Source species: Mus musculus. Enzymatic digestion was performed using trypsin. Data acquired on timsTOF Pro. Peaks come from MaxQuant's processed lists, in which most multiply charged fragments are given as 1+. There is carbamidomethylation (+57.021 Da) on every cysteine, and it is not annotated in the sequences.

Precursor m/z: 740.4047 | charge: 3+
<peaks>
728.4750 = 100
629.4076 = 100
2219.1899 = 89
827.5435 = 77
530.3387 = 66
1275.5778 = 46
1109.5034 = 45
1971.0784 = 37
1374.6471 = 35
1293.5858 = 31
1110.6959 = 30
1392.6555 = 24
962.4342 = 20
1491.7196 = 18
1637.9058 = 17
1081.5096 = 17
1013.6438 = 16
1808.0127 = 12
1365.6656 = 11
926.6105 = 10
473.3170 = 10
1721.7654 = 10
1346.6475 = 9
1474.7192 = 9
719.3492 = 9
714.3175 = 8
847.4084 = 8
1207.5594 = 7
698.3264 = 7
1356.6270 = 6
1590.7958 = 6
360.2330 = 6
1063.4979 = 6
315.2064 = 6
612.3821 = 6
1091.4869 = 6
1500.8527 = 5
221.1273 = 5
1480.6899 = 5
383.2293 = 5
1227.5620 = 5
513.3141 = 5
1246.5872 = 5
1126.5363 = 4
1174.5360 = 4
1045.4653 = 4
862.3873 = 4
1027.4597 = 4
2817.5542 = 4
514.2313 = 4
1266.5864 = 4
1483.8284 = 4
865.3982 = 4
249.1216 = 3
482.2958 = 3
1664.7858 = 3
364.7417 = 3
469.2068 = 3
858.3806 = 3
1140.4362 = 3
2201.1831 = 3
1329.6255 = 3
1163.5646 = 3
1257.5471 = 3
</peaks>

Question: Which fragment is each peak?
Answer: 221.1273 -> a2, 249.1216 -> b2, 315.2064 -> y6++, 360.2330 -> y3, 364.7417 -> y7++, 383.2293 -> PSVV internal, 469.2068 -> b4, 473.3170 -> y4, 482.2958 -> PSVVV internal, 513.3141 -> y5-NH3, 530.3387 -> y5, 612.3821 -> y6-NH3, 629.4076 -> y6, 719.3492 -> b6, 728.4750 -> y7, 827.5435 -> y8, 847.4084 -> b7, 926.6105 -> y9, 962.4342 -> b8, 1013.6438 -> y10, 1081.5096 -> a9, 1091.4869 -> b9-H2O, 1109.5034 -> b9, 1110.6959 -> y11, 1275.5778 -> b11-H2O, 1293.5858 -> b11, 1374.6471 -> b12-H2O, 1392.6555 -> b12, 1483.8284 -> y14-NH3, 1491.7196 -> b13, 1500.8527 -> y14, 1590.7958 -> b14, 1637.9058 -> y15, 1808.0127 -> y17, 1971.0784 -> y18, 2219.1899 -> prec

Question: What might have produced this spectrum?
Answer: TFYGLHQDFPSVVVVGLGKR
Assignment confidence: 0.99
Not ruled out: none close

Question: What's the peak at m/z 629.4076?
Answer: The m/z 629.4076 peak is y6, meaning the last 6 residues (VGLGKR), charge 1+.

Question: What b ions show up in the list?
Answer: b2, b4, b6, b7, b8, b9, b11, b12, b13 and b14.

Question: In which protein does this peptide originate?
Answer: Cytosol aminopeptidase (Lap3, Q9CPY7), residues 85 to 104.